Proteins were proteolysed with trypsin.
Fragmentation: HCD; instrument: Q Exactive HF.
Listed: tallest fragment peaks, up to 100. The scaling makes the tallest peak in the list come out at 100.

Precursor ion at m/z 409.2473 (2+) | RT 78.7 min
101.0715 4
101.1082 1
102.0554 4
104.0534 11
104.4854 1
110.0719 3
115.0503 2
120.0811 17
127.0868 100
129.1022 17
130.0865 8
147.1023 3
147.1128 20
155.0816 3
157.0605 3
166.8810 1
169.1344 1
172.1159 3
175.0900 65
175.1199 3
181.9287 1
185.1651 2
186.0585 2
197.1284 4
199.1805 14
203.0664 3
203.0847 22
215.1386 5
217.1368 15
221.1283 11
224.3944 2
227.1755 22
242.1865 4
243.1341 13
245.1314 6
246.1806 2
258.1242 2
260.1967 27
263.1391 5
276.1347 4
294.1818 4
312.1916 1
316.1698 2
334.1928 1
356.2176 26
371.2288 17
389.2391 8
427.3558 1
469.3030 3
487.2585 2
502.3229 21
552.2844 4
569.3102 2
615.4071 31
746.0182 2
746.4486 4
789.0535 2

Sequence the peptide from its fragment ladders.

Converting the precursor at m/z 409.2473 (2+) to neutral mass gives 816.480 Da.

y ladder, starting at 19.018 for water plus a proton, read from the C-terminus:
y1 147.1128: +128.0950 = K
y2 260.1967: +113.0839 = L/I
y3 389.2391: +129.0424 = E
y4 502.3229: +113.0838 = L/I
y5 615.4071: +113.0842 = L/I
y6 746.4486: +131.0415 = M
MH+ minus the last y ion: 71.04 = A

Series: b; read from: N-terminus; start: a proton (1.007):
b2 203.0847: +202.0774 = perhaps A + M, or D + S, or T + T (order unknown)
b3 316.1698: +113.0851 = L/I

The matching peptide is AMLLELK; 816.478 Da is its calculated mass. Note that the steps do not separate L from I.

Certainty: confident, 99%
Peaks accounted for:
147.1128  y1
260.1967  y2
389.2391  y3
502.3229  y4
615.4071  y5
746.4486  y6
203.0847  b2
316.1698  b3
129.1022  y1-18
130.0865  y1-17
242.1865  y2-18
371.2288  y3-18
175.0900  a2
199.1805  internal LL-28
215.1386  internal LE-28
217.1368  internal ML-28
227.1755  internal LL
243.1341  internal LE
245.1314  internal ML
356.2176  internal LLE
469.3030  internal LLEL
487.2585  internal MLLE
101.1082  immonium K
102.0554  immonium E
104.0534  immonium M